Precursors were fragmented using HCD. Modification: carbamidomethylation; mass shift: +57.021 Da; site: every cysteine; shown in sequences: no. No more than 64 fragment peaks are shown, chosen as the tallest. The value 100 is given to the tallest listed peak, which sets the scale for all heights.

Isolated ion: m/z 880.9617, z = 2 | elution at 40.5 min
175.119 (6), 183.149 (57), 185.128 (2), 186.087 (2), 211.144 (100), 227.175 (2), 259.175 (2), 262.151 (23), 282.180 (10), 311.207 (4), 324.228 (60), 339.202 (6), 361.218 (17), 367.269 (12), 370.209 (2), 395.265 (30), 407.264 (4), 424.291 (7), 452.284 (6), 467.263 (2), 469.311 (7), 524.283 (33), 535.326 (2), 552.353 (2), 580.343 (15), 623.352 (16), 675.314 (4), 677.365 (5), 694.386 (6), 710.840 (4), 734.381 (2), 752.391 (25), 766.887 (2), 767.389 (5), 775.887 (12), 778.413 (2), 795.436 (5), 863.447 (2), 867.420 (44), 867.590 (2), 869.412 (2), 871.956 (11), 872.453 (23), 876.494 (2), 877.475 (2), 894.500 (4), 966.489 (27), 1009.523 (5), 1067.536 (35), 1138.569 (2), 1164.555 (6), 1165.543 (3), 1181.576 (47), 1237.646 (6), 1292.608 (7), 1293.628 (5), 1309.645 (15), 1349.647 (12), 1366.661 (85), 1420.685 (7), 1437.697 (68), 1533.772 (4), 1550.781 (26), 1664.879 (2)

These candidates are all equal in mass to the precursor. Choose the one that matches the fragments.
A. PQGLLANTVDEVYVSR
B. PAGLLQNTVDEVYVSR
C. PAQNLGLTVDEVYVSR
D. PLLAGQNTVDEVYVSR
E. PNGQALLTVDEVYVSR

Answer D: PLLAGQNTVDEVYVSR. Count the b and y ions that match: 17 for A, 20 for B, 15 for C, 26 for D and 15 for E.

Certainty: confident
Labelled peaks:
175.119: y1
183.149: a2
185.128: LA internal
186.087: GQ internal
211.144: b2
227.175: LL internal
262.151: y2
324.228: b3
361.218: y3
367.269: a4
370.209: LAGQ internal
395.265: b4
424.291: a5
452.284: b5
524.283: y4
552.353: a6
580.343: b6
623.352: y5
675.314: y12-NH3²⁺
677.365: b7-NH3
694.386: b7
710.840: y13-NH3²⁺
734.381: y6-H2O
752.391: y6
766.887: y14-H2O²⁺
767.389: y14-NH3²⁺
775.887: y14²⁺
778.413: b8-NH3
795.436: b8
867.420: y7
871.956: p-H2O²⁺
872.453: p-NH3²⁺
876.494: b9-H2O
877.475: b9-NH3
894.500: b9
966.489: y8
1009.523: b10
1067.536: y9
1138.569: b11
1164.555: y10-NH3
1181.576: y10
1237.646: b12
1292.608: y11-NH3
1309.645: y11
1349.647: y12-NH3
1366.661: y12
1420.685: y13-NH3
1437.697: y13
1550.781: y14